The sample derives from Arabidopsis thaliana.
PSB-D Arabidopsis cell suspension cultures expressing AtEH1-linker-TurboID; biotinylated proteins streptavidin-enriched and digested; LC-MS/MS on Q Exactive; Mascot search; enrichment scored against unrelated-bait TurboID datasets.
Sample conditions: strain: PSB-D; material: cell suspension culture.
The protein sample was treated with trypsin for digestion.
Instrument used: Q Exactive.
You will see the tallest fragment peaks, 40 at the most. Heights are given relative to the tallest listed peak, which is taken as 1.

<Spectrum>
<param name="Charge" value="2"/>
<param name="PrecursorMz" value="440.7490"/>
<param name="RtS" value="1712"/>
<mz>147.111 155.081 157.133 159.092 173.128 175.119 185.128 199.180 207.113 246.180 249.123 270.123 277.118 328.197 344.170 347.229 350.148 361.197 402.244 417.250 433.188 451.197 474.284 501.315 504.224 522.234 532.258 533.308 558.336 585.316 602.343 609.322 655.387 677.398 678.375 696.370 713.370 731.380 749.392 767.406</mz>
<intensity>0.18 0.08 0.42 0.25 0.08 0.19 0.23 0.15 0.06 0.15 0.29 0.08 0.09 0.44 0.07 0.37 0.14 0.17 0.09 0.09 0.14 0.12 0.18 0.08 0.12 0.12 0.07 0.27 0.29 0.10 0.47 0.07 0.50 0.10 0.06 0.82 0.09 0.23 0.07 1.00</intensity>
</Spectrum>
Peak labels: 767.406 is y_6, 696.370 is y_5, 157.133 is a_2, 347.229 is y_3, 533.308 is y_4, 159.092 is immonium W, 185.128 is b_2, 147.111 is y_1, 246.180 is y_2, 433.188 is int. YWT-H2O, 350.148 is int. YW, 522.234 is int. AYWT, 451.197 is int. YWT, 749.392 is y_6-H2O
Peptide: IAYWTVK
Match confidence: possible
Lower-ranked matches: LAYWTVK, possible
Mass alone cannot separate the I and L versions.